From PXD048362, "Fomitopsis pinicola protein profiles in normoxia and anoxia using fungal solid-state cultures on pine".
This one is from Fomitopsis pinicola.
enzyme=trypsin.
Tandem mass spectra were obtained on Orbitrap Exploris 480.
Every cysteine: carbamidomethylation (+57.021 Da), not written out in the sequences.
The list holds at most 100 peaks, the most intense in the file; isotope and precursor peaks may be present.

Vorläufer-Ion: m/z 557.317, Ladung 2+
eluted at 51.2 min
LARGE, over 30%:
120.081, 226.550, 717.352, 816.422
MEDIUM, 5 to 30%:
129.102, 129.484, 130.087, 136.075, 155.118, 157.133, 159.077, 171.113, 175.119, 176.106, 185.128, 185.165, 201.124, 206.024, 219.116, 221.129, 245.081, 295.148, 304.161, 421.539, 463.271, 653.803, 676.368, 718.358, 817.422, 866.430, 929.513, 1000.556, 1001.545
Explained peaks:
175.12: y1 +R
304.16: y2 +E
717.35: y6
816.42: y7 +V
929.51: y8 +I
185.13: b2 +IA
157.13: a2
718.36: y6+i
817.42: y7+i
Proposed sequence: IAIVGLQDER (prob. 0.99)
Modified residues: none
Theoretical neutral mass: 1112.6190 Da
Share of listed intensity explained: 34%
Bond coverage: 5 of 9
Protein: WD40 repeat-like protein (FOMPIDRAFT_1021700, S8EL72)
Protein positions: 51-60